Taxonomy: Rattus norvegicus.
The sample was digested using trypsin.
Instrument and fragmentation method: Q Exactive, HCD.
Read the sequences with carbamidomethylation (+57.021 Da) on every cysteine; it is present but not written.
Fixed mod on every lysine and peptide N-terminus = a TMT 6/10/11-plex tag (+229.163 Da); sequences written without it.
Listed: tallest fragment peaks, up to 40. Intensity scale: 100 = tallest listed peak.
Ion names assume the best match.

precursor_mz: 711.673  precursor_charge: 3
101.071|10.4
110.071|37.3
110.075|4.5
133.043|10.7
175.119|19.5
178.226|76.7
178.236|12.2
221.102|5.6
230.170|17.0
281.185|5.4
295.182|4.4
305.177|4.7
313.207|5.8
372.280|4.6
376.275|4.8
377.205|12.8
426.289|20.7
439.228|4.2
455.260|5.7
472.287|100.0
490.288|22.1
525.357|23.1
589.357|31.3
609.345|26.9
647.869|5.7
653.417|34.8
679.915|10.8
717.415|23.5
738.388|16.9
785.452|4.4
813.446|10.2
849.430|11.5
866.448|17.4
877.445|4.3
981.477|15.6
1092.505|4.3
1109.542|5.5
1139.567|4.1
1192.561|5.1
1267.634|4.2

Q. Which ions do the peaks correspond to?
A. y1 +R = 175.119, y4 +PSI = 472.287, y5 +H = 609.345, y5(2+) = 305.177, y6 +E = 738.388, y7 +Q = 866.448, y8 +D = 981.477, y9 +Q = 1109.542, b1 +M[Oxidation] = 377.205, b2 +L = 490.288, b3 +V = 589.357, b4 +Q = 717.415, b5 +C = 877.445, y4-NH3 = 455.260, y9-NH3 = 1092.505, y10-CH4SO = 1192.561, b2-CH4SO = 426.289, b3-CH4SO = 525.357, b4-CH4SO = 653.417, b5-CH4SO = 813.446, immonium Q = 101.071, immonium H = 110.071, immonium C(cam) = 133.043, intact tag = 230.170

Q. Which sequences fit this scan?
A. M[Oxidation]LVQCM[Oxidation]QDQEHPSIR
ID confidence: near certain, 99%
Next best: none

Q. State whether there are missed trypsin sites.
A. Zero.

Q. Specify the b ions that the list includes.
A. b1, b2, b3, b4 and b5.

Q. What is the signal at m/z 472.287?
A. Ion: y4. m/z: 472.287. Corresponds to the last 4 residues (PSIR), charge 1+.